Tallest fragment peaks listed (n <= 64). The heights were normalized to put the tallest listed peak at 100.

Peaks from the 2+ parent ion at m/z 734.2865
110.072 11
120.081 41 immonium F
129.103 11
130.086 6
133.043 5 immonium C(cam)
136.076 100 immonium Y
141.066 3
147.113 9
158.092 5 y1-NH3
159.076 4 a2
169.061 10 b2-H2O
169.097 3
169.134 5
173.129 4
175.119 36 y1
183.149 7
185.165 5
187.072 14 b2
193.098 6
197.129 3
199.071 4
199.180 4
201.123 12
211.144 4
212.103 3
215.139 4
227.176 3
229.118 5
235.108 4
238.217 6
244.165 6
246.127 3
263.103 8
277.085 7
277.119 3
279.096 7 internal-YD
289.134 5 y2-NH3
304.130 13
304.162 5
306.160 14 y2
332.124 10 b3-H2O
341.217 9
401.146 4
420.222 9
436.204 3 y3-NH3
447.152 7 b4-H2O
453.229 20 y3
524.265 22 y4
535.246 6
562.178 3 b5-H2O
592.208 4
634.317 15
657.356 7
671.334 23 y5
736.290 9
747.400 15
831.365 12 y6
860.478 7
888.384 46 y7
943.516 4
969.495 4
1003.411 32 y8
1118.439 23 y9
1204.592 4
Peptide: EGYDDGC[Carbamidomethyl]FAFMR - confident
Modifications: carbamidomethylation on C7
Formula: C63H86N16O21S2
Calculated monoisotopic mass: 1466.5595 Da
Intensity explained: 62%
Cleavages seen: 10 of 11
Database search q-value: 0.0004
Species: Spodoptera frugiperda
Observed mass: 1466.558 Da

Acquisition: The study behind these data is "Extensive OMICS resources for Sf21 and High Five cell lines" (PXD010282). Species in the dataset: Spodoptera frugiperda and Trichoplusia ni. Sample details: strain: Sf21; material: cells; extract: tryptic peptides, high pH reversed-phase prefractionated; method: MaxQuant Andromeda peak list, HCD FTMS. Digestion of the proteins employed trypsin. Fragments with a clear isotope pattern were recalculated as singly charged ions.